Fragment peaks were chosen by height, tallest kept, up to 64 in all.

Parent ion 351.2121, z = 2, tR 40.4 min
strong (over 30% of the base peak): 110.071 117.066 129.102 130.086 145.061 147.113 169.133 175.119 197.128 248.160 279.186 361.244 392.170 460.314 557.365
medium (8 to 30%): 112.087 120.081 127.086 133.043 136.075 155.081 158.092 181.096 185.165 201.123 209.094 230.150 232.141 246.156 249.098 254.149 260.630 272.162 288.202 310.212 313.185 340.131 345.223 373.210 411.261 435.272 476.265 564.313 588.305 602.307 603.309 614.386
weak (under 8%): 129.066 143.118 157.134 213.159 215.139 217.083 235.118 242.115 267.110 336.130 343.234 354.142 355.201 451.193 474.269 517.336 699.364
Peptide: SGPVITK, near certain, 99%
Calculated mass: 700.4119 Da
Bond coverage: 6 of 6
Neutral mass: 700.410 Da
What each peak is:
  279.186 y(5)(2+)
  248.160 y(2)
  129.102 y(1)-H2O
  147.113 y(1)
  361.244 y(3)
  460.314 y(4)
  197.128 int(PV)
  117.066 a(2)
  169.133 int(PV-CO)
  145.061 b(2)
  557.365 y(5)
  130.086 y(1)-NH3
  614.386 y(6)
  155.081 int(GP)
  127.086 int(GP-CO)
  310.212 int(PVI)
  185.165 int(VI-CO)
  230.150 y(2)-H2O
  254.149 int(GPV)
  411.261 int(PVIT)
  215.139 int(IT)
  343.234 y(3)-H2O
  242.115 b(3)
  213.159 int(VI)
Another precursor seems to contribute: SEHPPLC(+57.02)GR (3+, m/z 351.50): y(1) 175.119, b(2) 217.083, y(2) 232.141, b(3) 354.142, y(3) 392.170, b(4) 451.193, y(5) 602.307, y(6) 699.364

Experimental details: This sample is of Mus musculus origin. The proteins were cleaved with trypsin. Acquisition details: instrument Orbitrap Exploris 480, fragmentation HCD.